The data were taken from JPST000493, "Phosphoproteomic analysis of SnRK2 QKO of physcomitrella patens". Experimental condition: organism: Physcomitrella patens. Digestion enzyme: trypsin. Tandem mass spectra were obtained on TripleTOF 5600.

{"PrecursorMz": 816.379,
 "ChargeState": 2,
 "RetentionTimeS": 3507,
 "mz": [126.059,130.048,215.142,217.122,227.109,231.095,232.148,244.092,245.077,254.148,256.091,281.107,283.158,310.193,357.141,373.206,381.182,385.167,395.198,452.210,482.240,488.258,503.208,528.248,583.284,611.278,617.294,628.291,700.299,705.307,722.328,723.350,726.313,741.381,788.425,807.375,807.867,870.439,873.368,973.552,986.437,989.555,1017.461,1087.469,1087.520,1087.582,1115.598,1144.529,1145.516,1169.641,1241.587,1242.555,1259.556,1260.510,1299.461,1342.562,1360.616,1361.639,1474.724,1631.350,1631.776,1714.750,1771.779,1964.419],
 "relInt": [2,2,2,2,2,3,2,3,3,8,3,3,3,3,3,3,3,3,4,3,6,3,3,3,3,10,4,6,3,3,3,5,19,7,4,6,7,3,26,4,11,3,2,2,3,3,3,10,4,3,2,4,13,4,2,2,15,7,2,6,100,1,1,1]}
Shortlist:
1. GTLTDGTLFDESYGR [99%]
PTMs: none; Explained intensity: 35%; Order taken from the database: G1-L3, T7-L8, Y13-R15
Peak identities: 254.148 b(3)-H2O, 373.206 b(4), 395.198 y(3), 482.240 y(4), 611.278 y(5), 628.291 b(7)-H2O, 726.313 y(6), 741.381 b(8)-H2O, 807.375 precursor-H2O^2, 807.867 precursor-NH3^2, 873.368 y(7), 1087.520 y(9), 1144.529 y(10), 1259.556 y(11), 1360.616 y(12)